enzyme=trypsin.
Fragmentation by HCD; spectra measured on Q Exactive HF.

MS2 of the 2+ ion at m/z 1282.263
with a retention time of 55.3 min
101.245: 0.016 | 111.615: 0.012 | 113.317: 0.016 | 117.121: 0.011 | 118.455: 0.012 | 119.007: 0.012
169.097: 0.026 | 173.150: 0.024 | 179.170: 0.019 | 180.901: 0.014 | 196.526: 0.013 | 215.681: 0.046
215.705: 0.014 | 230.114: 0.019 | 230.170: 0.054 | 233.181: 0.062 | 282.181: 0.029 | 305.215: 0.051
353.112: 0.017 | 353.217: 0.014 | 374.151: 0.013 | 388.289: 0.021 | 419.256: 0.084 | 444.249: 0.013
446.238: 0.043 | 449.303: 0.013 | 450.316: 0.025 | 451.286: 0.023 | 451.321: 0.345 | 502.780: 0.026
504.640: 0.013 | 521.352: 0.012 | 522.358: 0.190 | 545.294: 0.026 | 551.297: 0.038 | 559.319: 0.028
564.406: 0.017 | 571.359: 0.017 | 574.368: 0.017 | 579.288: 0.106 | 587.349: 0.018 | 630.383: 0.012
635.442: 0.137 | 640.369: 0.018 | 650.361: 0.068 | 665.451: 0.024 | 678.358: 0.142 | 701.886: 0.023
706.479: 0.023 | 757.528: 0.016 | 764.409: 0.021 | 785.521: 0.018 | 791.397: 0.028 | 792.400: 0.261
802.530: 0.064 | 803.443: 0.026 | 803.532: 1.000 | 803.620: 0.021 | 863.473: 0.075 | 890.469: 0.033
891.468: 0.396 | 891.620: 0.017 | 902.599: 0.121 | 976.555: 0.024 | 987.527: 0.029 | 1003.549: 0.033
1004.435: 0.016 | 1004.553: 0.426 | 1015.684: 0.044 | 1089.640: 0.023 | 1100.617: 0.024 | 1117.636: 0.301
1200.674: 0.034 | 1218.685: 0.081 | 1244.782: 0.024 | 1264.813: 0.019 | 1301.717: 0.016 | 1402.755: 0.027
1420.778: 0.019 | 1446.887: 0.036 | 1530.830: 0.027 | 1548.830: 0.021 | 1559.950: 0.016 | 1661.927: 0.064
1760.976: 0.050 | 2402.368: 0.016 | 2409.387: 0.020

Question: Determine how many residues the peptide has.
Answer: A total of 18 residues.

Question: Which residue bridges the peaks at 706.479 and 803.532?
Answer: The residue matching the gap of 97.053 is proline (P), residue mass 97.053.

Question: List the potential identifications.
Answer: [TMTpro]-NC[Carbamidomethyl]VNVLITTTQLVPALAK[TMTpro]
Estimated confidence: 0.99
Other candidates: none

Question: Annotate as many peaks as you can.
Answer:
- 803.532: y(5)
- 1004.553: b(6)
- 891.468: b(5)
- 451.321: y(1)
- 1117.636: b(7)
- 792.400: b(4)
- 522.358: y(2)
- 678.358: b(3)
- 635.442: y(3)
- 902.599: y(6)
- 579.288: b(2)
- 419.256: b(1)
- 1218.685: b(8)
- 863.473: a(5)
- 650.361: a(3)
- 1661.927: b(12)
- 305.215: cleaved tag
- 1760.976: b(13)
- 1015.684: y(7)
- 551.297: a(2)
- 1446.887: y(11)
- 1200.674: b(8)-H2O
- 987.527: b(6)-NH3
- 282.181: internal-PAL
- 1530.830: b(11)-H2O
- 169.097: internal-PA
- 1100.617: b(7)-NH3
- 1244.782: y(9)
- 976.555: a(6)
- 1089.640: a(7)
- 706.479: y(4)
- 1548.830: b(11)
- 764.409: a(4)
- 230.114: internal-TQ
- 1420.778: b(10)
- 1301.717: b(9)-H2O
- 353.217: internal-PALA
- 444.249: internal-TTQL
- 374.151: internal-C[Carbamidomethyl]VN

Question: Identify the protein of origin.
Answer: Protein phosphatase EYA3 (EYA3, Q99504), residues 475 to 492.

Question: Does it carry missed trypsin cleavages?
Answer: No site was missed.